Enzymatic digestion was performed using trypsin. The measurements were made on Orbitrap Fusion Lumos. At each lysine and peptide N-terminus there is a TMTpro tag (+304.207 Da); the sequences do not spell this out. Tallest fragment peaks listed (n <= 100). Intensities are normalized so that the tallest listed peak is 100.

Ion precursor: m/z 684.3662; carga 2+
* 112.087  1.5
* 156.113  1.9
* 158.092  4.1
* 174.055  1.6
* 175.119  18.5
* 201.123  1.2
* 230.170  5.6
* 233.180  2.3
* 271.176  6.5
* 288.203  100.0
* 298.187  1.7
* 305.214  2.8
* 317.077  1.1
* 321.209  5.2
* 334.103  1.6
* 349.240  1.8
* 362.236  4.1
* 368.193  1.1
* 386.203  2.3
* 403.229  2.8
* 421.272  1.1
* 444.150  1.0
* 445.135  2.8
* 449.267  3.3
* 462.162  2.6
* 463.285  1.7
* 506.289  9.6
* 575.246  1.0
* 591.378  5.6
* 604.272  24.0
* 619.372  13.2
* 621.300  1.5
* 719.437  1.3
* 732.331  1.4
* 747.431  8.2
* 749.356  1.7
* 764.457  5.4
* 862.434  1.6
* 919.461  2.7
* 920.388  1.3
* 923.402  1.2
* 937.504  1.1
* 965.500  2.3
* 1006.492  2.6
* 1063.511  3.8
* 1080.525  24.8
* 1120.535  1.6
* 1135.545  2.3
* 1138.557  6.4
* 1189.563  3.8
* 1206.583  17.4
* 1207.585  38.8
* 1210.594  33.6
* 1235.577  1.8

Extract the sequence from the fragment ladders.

Since the precursor at m/z 684.3662 has charge 2+, its neutral mass is 1366.718 Da.

y series, C-terminal end first, starting from the mass of water plus a proton (19.018):
y1 175.119: +156.101 = R
y2 288.203: +113.084 = L/I
y3 403.229: +115.026 = D
y ion 621.300: +218.071 = a gap that could be A + M(+15.99), or M + S
y ion 749.356: +128.056 = Q
y ion 862.434: +113.078 = L/I
y ion 919.461: +57.027 = G
y ion 1006.492: +87.031 = S
Gap from the last y ion to MH+: 361.23 = G with the terminal +304.21

b series from the N-terminal end, starting value H+ (1.007):
b1 362.236: +361.229 = G with the terminal +304.21
b2 449.267: +87.031 = S
b3 506.289: +57.022 = G
b4 619.372: +113.083 = L/I
b5 747.431: +128.059 = Q
b ion 965.500: +218.069 = a gap that could be A + M(+15.99), or M + S
b ion 1080.525: +115.025 = D
Delta mass, final b ion to full peptide (MH+ minus water): 269.19 = a gap that could be L/I + R

These singly charged ions give only part of the sequence: GSGLQ<gap 218.069>DLR. Read L as L or I.

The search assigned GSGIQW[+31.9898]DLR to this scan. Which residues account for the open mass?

Gap 218.069 -> W[+31.9898] (218.069)
The peptide's calculated mass is 1366.717 Da.

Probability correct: 90%
Marked peaks: 288.203 = y2, 1080.525 = b7, 604.272 = y4-NH3, 175.119 = y1, 619.372 = b4, 506.289 = b3, 747.431 = b5, 271.176 = y2-NH3, 591.378 = a4, 158.092 = y1-NH3, 362.236 = b1, 449.267 = b2, 403.229 = y3, 305.214 = tag ion, 919.461 = y7, 1006.492 = y8, 462.162 = internal QW[+31.9898]D, 965.500 = b6, 386.203 = y3-NH3, 749.356 = y5, 862.434 = y6, 334.103 = internal W[+31.9898]D, 112.087 = immonium R-NH3, 621.300 = y4, 732.331 = y5-NH3, 719.437 = a5, 421.272 = a2, 937.504 = a6, 575.246 = internal IQW[+31.9898]D